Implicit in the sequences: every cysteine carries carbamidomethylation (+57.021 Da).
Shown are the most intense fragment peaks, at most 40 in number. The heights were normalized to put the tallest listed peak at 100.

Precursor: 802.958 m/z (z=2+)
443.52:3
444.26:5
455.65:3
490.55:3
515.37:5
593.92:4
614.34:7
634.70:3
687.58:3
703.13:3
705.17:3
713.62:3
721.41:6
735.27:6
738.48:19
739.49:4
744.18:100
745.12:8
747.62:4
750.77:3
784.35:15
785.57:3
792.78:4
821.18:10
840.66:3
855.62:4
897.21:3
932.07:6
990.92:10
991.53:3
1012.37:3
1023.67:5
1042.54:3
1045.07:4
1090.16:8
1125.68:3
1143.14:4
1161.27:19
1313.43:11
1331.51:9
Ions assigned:
444.26 y4+
515.37 y5+
614.34 y6+
744.18 b15++
784.35 y8+
821.18 b8+
991.53 b10+
1090.16 b11+
1125.68 y11+
1161.27 b12+
1313.43 b14-H2O+
1331.51 b14+
Candidates, best first:
1. SSFGTDLLAVVAGLRV (99%)
Mods: none
Explained intensity: 60%
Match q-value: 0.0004
Protein: UDP-N-acetylmuramoyl-tripeptide--D-alanyl-D-alanine ligase (murF, A0A2T5IF31)
Residues: 443-458
Protein's organism: Trichococcus patagoniensis

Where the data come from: Biological source: Trichococcus patagoniensis. Sample conditions: strain: DSM 18806T; material: cells; treatment: growth at 30 °C; extract: French press lysate, in-gel tryptic digest; fraction: gel slice b. Digestion protease: trypsin. Acquired on LTQ Orbitrap with CID. Fragment masses are of low resolution, good to about 0.5 m/z.